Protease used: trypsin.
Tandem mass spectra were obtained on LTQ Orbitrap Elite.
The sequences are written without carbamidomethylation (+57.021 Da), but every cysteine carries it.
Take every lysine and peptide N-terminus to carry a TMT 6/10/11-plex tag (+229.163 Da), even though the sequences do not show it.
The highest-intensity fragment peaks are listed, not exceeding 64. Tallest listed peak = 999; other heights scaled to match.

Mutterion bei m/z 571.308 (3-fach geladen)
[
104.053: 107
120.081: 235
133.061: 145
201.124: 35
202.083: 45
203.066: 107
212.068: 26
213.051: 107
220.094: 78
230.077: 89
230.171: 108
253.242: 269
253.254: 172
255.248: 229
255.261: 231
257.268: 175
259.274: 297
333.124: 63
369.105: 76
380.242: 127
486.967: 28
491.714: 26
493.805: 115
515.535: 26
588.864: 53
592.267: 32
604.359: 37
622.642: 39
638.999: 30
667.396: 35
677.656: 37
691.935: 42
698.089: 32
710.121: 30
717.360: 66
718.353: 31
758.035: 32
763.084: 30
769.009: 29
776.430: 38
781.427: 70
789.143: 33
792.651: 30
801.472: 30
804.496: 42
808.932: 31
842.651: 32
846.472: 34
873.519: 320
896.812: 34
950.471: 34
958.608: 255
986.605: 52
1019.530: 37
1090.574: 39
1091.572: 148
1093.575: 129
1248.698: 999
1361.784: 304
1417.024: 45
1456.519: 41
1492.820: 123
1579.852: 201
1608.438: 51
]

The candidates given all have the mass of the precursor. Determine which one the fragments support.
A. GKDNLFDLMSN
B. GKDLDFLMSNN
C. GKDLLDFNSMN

Option A: GKDNLFDLMSN. Counting the matched b and y ions gives 10 for A, 3 for B and 4 for C.

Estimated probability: 99%
Ion assignments: 104.053 = imm M; 120.081 = imm F; 133.061 = y1+; 202.083 = y2-H2O+; 203.066 = y2-NH3+; 220.094 = y2+; 230.077 = DN internal; 230.171 = whole tag; 333.124 = y3-H2O+; 380.242 = b3++; 493.805 = b5++; 781.427 = b10-H2O++; 873.519 = b4+; 958.608 = a5+; 986.605 = b5+; 1248.698 = b7+; 1361.784 = b8+; 1492.820 = b9+; 1579.852 = b10+